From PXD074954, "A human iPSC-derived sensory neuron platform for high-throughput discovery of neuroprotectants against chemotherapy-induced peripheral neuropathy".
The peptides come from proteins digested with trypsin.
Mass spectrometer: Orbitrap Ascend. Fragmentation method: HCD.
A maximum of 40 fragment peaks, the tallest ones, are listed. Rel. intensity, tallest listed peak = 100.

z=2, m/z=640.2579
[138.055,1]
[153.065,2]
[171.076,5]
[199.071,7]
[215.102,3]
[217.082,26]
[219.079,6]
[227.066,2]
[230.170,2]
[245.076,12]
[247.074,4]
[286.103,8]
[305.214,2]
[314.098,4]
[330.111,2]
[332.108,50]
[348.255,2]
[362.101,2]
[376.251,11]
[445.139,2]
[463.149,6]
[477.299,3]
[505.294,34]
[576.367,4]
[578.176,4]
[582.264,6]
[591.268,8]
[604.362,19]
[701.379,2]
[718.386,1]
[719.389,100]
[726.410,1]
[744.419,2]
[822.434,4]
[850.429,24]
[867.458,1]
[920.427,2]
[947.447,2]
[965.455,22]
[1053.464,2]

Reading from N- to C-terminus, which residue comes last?
Aspartate (D).

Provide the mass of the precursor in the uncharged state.
Applying (m/z − 1.00728) × 2 yields 1278.501 Da.

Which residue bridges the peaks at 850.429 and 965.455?
They sit 115.026 apart, and that matches aspartate (D) (residue mass 115.027).

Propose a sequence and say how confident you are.
[TMTpro]-AEVDMDT[Phospho]D, probability 99%

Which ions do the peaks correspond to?
- 719.389: b4
- 332.108: y3-H3PO4
- 505.294: b2
- 217.082: y2-H3PO4
- 850.429: b5
- 965.455: b6
- 604.362: b3
- 376.251: b1
- 591.268: parent-H3PO4++
- 463.149: y4-H3PO4
- 219.079: internal DM-CO
- 822.434: a5
- 247.074: internal DM
- 576.367: a3
- 578.176: y5-H3PO4
- 477.299: a2
- 215.102: internal VD
- 701.379: b4-H2O
- 947.447: b6-H2O
- 362.101: internal DMD
- 305.214: tag ion
- 348.255: a1